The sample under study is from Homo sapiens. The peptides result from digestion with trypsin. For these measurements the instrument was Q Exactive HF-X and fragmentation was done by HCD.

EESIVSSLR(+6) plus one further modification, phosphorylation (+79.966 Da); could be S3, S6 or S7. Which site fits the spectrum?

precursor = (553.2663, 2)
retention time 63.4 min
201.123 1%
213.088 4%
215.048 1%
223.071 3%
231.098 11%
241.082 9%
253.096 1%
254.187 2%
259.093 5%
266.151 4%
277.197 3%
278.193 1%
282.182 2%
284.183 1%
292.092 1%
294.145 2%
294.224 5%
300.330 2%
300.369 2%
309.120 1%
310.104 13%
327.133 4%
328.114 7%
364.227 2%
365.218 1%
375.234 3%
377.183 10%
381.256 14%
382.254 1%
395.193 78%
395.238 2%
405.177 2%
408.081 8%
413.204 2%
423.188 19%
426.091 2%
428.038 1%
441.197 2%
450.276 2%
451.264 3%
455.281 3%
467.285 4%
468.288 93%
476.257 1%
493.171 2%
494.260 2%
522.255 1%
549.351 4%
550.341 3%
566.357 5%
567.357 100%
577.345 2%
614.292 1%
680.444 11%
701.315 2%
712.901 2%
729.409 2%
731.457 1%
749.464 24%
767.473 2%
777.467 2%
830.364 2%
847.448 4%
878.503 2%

y4 at 468.288, y5 at 567.357 and y6 at 680.444 will fit S3 but will not fit S6. When tested against y3 at 381.256, y4 at 468.288 and y5 at 567.357, the placement at S3 holds and the placement at S7 does not. The site of modification is S3; the peptide is EES(ph)IVSSLR(+6).

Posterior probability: 0.99
Labelled peaks:
internal-SL: 201.123
a2: 231.098
b2-18: 241.082
b2: 259.093
y2-17: 277.197
y5^2: 284.183
y2: 294.224
b3-98: 328.114
y3-17: 364.227
y7-98^2: 375.234
y3: 381.256
b3-18: 408.081
b3: 426.091
b4-98: 441.197
y4-18: 450.276
y4-17: 451.264
y4: 468.288
y5-18: 549.351
y5: 567.357
y6: 680.444
y7-98: 749.464
y7: 847.448
y8-98: 878.503